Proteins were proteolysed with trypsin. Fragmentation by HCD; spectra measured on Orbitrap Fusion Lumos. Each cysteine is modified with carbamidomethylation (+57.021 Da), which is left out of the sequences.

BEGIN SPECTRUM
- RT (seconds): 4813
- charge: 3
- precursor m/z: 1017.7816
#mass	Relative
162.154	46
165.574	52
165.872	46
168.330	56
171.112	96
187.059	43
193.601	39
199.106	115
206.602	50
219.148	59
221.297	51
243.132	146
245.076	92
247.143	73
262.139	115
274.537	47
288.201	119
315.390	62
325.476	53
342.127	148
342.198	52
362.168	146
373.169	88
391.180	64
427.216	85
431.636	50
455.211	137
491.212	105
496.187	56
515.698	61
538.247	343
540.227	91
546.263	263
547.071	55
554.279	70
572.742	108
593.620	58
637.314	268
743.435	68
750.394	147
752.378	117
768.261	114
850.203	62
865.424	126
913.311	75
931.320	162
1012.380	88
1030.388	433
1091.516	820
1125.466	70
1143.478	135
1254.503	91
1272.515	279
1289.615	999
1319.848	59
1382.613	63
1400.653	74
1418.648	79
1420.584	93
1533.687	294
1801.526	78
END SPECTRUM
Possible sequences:
1) TSGCSGM[+15.9949]AYVLEFVDEPTPEDIVFEDK - very high
Modified residues: oxidation on M7
Molecular formula: C133H199N29O49S2
Monoisotopic mass: 3050.3413 Da
Measured neutral mass: 3050.323 Da
Labelled peaks: 262.139 (y2), 391.180 (y3), 538.247 (y4), 637.314 (y5), 750.394 (y6), 865.424 (y7), 1091.516 (y9), 546.263 (y9(2+)), 1289.615 (y11), 1418.648 (y12), 1533.687 (y13), 768.261 (b8), 931.320 (b9), 1030.388 (b10), 1143.478 (b11), 1272.515 (b12), 373.169 (y3-18), 1400.653 (y12-18), 913.311 (b9-18), 1012.380 (b10-18), 1125.466 (b11-18), 1254.503 (b12-18), 171.112 (PT-28 internal), 199.106 (PT internal), 219.148 (FV-28 internal), 243.132 (LE internal), 245.076 (DE internal), 247.143 (FV internal), 342.127 (DEP internal), 342.198 (VLE internal), 362.168 (FVD internal), 455.211 (PEDI internal), 491.212 (EFVD internal), 540.227 (PTPED internal), 554.279 (PEDIV internal)